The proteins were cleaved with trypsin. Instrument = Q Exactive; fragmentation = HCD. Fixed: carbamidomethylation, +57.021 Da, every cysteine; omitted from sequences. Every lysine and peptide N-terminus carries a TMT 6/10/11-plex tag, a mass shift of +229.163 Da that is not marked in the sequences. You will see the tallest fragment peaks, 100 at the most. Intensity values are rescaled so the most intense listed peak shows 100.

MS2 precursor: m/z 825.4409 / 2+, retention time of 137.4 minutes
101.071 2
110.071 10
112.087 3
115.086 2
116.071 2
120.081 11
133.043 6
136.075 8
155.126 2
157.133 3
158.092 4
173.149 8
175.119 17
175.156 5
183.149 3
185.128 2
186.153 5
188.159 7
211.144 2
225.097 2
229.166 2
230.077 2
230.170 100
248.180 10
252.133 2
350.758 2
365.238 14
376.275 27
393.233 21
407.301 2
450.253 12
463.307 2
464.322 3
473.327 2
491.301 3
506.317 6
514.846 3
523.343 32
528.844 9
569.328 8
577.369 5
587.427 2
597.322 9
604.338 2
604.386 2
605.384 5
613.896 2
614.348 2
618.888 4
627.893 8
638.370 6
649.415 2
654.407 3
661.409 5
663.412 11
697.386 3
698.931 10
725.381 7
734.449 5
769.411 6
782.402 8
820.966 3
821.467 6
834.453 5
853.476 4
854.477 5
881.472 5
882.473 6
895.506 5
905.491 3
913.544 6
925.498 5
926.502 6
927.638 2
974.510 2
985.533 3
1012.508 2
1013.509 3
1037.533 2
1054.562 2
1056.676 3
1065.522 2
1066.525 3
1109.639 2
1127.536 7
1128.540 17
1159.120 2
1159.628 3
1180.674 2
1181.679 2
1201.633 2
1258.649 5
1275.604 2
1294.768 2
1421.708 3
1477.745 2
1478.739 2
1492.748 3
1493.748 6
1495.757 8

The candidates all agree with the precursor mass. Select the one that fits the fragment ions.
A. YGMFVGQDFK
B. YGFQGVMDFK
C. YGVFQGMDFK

Answer: B
Matches (b and y ions) = 7 for A, 13 for B and 9 for C.

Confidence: 0.99
Matched peaks: 376.275 (y1); 523.343 (y2); 638.370 (y3); 769.411 (y4); 925.498 (y6); 393.233 (b1); 450.253 (b2); 597.322 (b3); 725.381 (b4); 782.402 (b5); 881.472 (b6); 1012.508 (b7); 1127.536 (b8); 506.317 (y2-NH3); 365.238 (a1); 569.328 (a3); 697.386 (a4); 853.476 (a6); 101.071 (imm. Q); 120.081 (imm. F); 136.075 (imm. Y); 230.170 (intact tag)